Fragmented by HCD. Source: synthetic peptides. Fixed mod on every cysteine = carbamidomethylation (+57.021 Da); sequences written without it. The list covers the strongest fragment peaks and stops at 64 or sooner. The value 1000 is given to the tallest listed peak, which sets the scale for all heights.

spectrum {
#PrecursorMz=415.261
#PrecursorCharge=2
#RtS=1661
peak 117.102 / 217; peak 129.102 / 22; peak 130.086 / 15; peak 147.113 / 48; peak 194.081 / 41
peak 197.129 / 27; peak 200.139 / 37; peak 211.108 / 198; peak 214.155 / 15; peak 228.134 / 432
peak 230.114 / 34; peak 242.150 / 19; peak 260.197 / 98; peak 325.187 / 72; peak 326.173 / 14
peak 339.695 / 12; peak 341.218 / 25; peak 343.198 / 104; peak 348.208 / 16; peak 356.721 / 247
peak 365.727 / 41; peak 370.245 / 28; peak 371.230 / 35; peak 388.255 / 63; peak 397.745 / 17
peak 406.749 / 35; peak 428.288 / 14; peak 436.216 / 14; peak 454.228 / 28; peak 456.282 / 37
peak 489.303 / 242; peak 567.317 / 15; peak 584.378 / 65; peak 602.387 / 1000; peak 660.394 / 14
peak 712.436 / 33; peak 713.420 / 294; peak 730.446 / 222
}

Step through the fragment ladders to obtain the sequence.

Taking the precursor at m/z 415.261 with its charge of 2+, we get a neutral mass of 828.507 Da.

y ions, from the C-terminus, starting at water plus a proton (19.018):
y1 147.113: +128.095 = K
y2 260.197: +113.084 = L/I
y3 388.255: +128.058 = Q
y4 489.303: +101.048 = T
y5 602.387: +113.084 = L/I
y6 730.446: +128.059 = Q
Intact peptide (MH+) less the final y ion: 99.07 = V

b fragments, read from the N-terminus, starting with one proton (1.007):
b2 228.134: +227.127 = a gap that fits A + R, or L/I + N, or Q + V (order open)
b3 341.218: +113.084 = L/I

With a calculated mass of 828.507 Da, VQLTQLK is the matched peptide. The mass differences alone cannot distinguish L from I.

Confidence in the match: 99%
Assignments: y1 147.113, y2 260.197, y3 388.255, y4 489.303, y5 602.387, y6 730.446, y6^2 365.727, b2 228.134, b3 341.218, y1-H2O 129.102, y1-NH3 130.086, y3-H2O 370.245, y3-NH3 371.230, y5-H2O 584.378, y6-H2O 712.436, y6-NH3 713.420, y6-H2O^2 356.721, b2-NH3 211.108, a2 200.139, precursor-NH3^2 406.749, int. QL-CO 214.155, int. TQ 230.114, int. QL 242.150, int. QLT-H2O 325.187, int. QLT 343.198, int. LTQL 456.282